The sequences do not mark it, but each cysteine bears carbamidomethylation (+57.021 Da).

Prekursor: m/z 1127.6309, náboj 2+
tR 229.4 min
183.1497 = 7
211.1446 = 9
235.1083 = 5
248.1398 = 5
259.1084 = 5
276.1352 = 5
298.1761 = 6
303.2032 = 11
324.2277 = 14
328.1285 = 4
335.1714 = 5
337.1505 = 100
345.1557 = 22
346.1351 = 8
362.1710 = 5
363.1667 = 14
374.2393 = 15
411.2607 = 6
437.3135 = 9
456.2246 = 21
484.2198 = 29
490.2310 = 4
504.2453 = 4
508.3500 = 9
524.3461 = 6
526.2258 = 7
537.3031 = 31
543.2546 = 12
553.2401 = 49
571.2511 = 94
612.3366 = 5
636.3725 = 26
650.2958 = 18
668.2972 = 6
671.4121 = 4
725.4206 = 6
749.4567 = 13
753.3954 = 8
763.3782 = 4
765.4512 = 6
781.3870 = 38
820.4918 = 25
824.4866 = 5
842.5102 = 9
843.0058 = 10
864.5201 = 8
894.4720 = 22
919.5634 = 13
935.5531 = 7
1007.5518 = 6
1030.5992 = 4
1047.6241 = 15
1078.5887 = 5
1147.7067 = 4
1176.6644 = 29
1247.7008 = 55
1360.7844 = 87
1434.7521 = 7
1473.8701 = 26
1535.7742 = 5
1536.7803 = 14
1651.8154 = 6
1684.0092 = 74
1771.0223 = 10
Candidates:
1. (pyro)-QPQFSPLILAEQVAIVYAGVK (prob. 0.99)
Formula: C107H168N24O29; Mass error: +2.8 ppm; Intensity explained: 89%; Backbone bonds with an ion: 16 of 20; Observed mass: 2253.247 Da
Fragment ions:
- int. PL-CO, 183.15
- int. PL, 211.14
- int. FS, 235.11
- int. QF-CO, 248.14
- int. QF, 276.14
- int. SPL, 298.18
- y_3, 303.20
- int. PLI, 324.23
- b_3, 337.15
- int. QFS-H2O, 345.16
- int. QFS, 363.17
- y_4, 374.24
- int. SPLI, 411.26
- int. PLIL, 437.31
- a_4, 456.22
- b_4, 484.22
- int. PLILA, 508.35
- y_5, 537.30
- a_5, 543.25
- b_5-H2O, 553.24
- b_5, 571.25
- y_6, 636.37
- b_6-H2O, 650.30
- b_6, 668.30
- y_7, 749.46
- a_7, 753.40
- b_7-H2O, 763.38
- b_7, 781.39
- y_8, 820.49
- y_16^2, 842.51
- y_16^2 13C, 843.01
- b_8, 894.47
- y_9, 919.56
- b_9, 1007.55
- y_10-NH3, 1030.60
- y_10, 1047.62
- b_10, 1078.59
- y_11, 1176.66
- y_12, 1247.70
- y_13, 1360.78
- b_13, 1434.75
- y_14, 1473.87
- y_16, 1684.01
- y_17, 1771.02

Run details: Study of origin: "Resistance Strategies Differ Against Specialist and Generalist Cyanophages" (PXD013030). Experimental condition: organism: Synechococcus; treatment: cyanophage infection. The protein sample was treated with trypsin for digestion. Mass spectrometer: Q Exactive. Fragmentation method: HCD.